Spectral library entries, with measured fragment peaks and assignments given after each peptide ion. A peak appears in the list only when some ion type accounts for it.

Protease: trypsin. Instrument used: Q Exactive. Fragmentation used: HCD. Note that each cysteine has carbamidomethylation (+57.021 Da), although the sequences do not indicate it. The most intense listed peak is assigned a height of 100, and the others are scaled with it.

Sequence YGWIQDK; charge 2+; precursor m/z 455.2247
129.102 16 y1-H2O
130.086 8 y1-NH3
136.075 100 imm(Y)
147.112 10 y1
159.091 30 imm(W)
193.096 6 a2
221.091 5 b2
242.148 4 internal IQ
262.139 12 y2
372.189 8 y3-H2O
373.170 13 y3-NH3
390.194 6 y3
503.277 10 y4
689.351 4 y5
746.377 12 y6
Conf.: confident, 99%